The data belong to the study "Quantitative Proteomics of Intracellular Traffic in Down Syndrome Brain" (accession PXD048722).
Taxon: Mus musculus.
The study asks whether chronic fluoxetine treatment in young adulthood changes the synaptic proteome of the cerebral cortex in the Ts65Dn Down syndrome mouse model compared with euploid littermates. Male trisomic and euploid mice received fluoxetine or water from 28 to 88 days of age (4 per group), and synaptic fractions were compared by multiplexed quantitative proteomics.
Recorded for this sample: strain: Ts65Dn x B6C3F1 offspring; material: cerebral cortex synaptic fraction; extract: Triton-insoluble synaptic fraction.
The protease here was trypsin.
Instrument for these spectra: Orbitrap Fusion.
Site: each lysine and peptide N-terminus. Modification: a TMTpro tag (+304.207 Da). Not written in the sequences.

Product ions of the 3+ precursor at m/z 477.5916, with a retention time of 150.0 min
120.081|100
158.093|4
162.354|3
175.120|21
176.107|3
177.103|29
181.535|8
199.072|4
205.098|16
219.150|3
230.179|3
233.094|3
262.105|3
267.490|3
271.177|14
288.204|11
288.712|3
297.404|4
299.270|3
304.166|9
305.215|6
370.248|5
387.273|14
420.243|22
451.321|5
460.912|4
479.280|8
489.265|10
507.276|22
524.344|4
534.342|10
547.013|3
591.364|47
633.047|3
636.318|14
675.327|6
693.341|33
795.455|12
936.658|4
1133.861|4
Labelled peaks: immonium F at 120.081, y1-NH3 at 158.093, y1 at 175.120, internal GF-CO at 177.103, internal GF at 205.098, y2-NH3 at 271.177, y2 at 288.204, internal GFV at 304.166, whole tag at 305.215, y3-NH3 at 370.248, y3 at 387.273, b1 at 420.243, a2 at 479.280, b2-H2O at 489.265, b2 at 507.276, y4 at 534.342, y5 at 591.364, b3 at 636.318, b4-H2O at 675.327, b4 at 693.341, y7 at 795.455
Peptide call: DSEGFGFVLR
Reliability: 99%
Modified residues: only the fixed ones
Calculated monoisotopic mass: 1429.7526 Da
Mass error: +0.2 ppm
Share of listed intensity explained: 85%
Backbone bonds with an ion: 9 of 9
Source protein: SH3 and multiple ankyrin repeat domains protein 1 (Shank1, D3YZU1)
Taxon: Mus musculus
Observed mass: 1429.753 Da